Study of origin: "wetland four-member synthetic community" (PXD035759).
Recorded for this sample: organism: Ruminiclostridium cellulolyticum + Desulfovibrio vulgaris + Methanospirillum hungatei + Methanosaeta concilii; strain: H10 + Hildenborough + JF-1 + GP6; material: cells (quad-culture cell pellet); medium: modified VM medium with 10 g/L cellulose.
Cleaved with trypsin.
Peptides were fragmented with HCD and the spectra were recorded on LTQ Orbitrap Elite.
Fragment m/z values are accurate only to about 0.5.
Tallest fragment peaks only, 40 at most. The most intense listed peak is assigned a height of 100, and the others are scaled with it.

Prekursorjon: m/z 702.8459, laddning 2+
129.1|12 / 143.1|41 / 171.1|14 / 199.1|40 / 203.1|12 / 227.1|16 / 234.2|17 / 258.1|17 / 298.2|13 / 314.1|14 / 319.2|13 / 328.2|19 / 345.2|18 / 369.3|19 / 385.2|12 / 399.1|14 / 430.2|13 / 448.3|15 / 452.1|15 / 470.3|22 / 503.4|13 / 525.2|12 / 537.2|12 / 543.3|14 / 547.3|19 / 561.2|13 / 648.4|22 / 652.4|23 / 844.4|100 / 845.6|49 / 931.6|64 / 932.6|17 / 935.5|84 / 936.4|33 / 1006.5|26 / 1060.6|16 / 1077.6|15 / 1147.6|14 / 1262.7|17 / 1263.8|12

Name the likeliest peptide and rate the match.
AADSESPVTVETAK (secure)

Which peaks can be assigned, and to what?
y1-H2O = 129.1 | b2 = 143.1 | b3 = 258.1 | y3 = 319.2 | b4-NH3 = 328.2 | b4 = 345.2 | y4-H2O = 430.2 | y4 = 448.3 | b6-H2O = 543.3 | y5 = 547.3 | b6 = 561.2 | y6 = 648.4 | y8 = 844.4 | y8 M+1 = 845.6 | y9 = 931.6 | y9 M+1 = 932.6 | y10 = 1060.6 | y11 = 1147.6 | y12 = 1262.7 | y12 M+1 = 1263.8

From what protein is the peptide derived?
Copper amine oxidase domain protein (Ccel_1942, B8I3E7, Ruminiclostridium cellulolyticum), residues 28 to 41.

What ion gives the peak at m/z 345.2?
m/z 345.2 is assigned as b4, that is, the first 4 residues (AADS), charge 1+.

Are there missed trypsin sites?
No, none.